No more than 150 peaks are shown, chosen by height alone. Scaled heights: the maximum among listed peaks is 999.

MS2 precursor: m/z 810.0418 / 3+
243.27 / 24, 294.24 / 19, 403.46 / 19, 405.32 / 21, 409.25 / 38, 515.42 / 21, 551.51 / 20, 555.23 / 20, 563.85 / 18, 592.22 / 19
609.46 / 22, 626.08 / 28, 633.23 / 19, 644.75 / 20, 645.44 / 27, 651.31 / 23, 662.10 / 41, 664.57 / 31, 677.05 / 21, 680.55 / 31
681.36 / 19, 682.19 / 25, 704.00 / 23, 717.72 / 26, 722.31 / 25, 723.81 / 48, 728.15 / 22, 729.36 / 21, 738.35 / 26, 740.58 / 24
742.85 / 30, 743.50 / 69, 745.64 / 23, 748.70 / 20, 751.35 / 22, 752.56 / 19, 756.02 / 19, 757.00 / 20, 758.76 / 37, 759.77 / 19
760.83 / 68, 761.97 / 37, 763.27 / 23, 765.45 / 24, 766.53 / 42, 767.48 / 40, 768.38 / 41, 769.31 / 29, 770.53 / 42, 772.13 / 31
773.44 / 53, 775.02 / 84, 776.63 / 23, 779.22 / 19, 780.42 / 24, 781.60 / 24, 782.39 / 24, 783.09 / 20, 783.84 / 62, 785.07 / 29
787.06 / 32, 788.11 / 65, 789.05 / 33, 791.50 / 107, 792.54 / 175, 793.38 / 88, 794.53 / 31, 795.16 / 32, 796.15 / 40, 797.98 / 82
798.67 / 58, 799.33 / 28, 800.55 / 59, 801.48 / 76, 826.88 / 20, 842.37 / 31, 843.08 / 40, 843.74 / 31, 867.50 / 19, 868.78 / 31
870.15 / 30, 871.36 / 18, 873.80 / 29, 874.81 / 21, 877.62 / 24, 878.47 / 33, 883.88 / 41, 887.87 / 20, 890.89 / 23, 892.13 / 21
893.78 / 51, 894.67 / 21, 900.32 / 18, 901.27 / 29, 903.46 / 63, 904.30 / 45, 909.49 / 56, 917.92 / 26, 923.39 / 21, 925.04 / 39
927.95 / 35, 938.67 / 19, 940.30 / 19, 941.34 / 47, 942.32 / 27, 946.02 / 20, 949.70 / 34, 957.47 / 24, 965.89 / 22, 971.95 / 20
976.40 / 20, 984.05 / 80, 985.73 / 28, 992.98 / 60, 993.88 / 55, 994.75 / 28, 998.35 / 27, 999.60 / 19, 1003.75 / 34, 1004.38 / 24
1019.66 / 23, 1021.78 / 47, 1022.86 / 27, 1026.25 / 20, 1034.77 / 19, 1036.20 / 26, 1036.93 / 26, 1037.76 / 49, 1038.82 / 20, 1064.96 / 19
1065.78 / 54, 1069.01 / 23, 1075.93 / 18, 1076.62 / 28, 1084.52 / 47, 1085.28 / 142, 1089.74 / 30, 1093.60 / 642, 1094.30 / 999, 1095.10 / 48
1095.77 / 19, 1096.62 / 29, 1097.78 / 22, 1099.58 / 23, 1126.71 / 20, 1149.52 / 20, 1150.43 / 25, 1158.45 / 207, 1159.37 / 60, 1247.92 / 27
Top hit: IEGGSSNVFSMFEQTQIQEFK plus a sodium ion in place of a proton (+21.982 Da), site not determined
Estimated confidence: strong, 90%
Interpreted peaks:
y19++ 1093.60
y20++ 1158.45
y6+ 792.54
y6+ M+1 793.38
y16-H2O++ 984.05

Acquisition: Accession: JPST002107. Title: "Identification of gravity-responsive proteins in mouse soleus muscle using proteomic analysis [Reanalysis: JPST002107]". Organism: Mus musculus. The enzyme used for digestion was trypsin. The instrument was LTQ Orbitrap Elite. Low-resolution MS/MS; allow 0.5 m/z on fragment masses.